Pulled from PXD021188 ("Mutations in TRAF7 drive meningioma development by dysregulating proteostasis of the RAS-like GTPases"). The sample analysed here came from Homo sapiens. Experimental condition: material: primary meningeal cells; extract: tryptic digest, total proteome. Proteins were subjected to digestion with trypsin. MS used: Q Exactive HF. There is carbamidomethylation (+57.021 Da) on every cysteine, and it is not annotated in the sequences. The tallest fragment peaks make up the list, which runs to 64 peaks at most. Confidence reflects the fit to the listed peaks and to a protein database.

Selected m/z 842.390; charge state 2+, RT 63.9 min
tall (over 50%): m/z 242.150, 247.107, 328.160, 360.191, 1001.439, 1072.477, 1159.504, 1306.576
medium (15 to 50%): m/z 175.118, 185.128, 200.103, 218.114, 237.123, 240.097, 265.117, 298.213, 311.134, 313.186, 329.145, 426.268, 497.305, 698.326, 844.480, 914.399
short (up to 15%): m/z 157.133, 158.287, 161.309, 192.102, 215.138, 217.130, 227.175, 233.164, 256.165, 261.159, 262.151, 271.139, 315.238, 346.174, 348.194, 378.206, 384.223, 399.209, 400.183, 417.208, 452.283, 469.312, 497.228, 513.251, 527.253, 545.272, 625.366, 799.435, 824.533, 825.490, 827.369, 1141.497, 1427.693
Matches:
  YTLFSASSEGQNHSR (near certain, 99%)
Formula: C71H106N22O26
Explained intensity: 52%
Bonds covered: 12 of 14
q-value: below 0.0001
From protein: Gem-associated protein 5 (GEMIN5, Q8TEQ6)
Location: 321-335
Species: Homo sapiens
Neutral mass: 1682.765 Da
Peak assignments:
mz,ion
175.118,y1
215.138,internal TL
233.164,internal LF-CO
237.123,a2
247.107,b2-H2O
261.159,internal LF
262.151,y2
265.117,b2
360.191,b3-H2O
378.206,b3
399.209,y3
513.251,y4
698.326,y6
827.369,y7
914.399,y8
1001.439,y9
1072.477,y10
1141.497,y11-H2O
1159.504,y11
1306.576,y12